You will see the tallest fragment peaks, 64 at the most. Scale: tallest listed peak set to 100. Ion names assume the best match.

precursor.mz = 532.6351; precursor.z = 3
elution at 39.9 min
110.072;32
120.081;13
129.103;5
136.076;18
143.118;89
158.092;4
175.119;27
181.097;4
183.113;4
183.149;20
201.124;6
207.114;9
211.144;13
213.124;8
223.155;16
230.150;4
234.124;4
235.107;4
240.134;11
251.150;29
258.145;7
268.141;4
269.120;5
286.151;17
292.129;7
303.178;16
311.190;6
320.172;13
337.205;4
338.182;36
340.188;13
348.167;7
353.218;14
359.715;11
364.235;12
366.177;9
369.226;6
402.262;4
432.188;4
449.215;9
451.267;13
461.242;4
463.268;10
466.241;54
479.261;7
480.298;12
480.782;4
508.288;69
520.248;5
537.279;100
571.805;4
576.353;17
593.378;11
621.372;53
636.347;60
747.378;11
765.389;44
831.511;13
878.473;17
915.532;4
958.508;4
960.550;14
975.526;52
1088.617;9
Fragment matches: y_1 +R = 175.119, y_2 +Q = 303.178, y_3 +Y = 466.241, y_4 +A = 537.279, y_5 +V = 636.347, y_6 +E = 765.389, y_7 +L = 878.473, y_8 +P = 975.526, y_9 +L = 1088.617, b_2 +[Carbamidomethyl]-LS = 258.145, b_4 +IH = 508.288, b_5 +L = 621.372, b_5²⁺ = 311.190, b_6²⁺ +P = 359.715, b_7 +L = 831.511, b_8 +E = 960.550, b_8²⁺ = 480.782, y_1-NH3 = 158.092, y_2-NH3 = 286.151, y_3-NH3 = 449.215, y_4-NH3 = 520.248, y_6-H2O = 747.378, y_8-NH3 = 958.508, y_8-H2O²⁺ = 479.261, b_2-H2O = 240.134, b_3-H2O = 353.218, a_1 = 143.118, a_2 = 230.150, a_5 = 593.378, internal SI-H2O = 183.113, internal LP-CO = 183.149, internal SI = 201.124, internal AY-CO = 207.114, internal LP = 211.144, internal IH-CO = 223.155, internal AY = 235.107, internal IH = 251.150, internal YQ = 292.129, internal SIH-H2O = 320.172, internal SIH = 338.182, internal PLE = 340.188, internal IHL = 364.235, internal SIHL = 451.267, Imm-H = 110.072, Imm-Y = 136.076
Leading candidate: [Carbamidomethyl]-LSIHLPLEVAYQR (moderate)
Measured neutral mass: 1594.883 Da

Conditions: Species of origin: Sus scrofa domesticus. Sample details: material: decellularized heart extracellular matrix hydrogel. Protein digestion was performed with trypsin. Instrument = Q Exactive HF; fragmentation = HCD.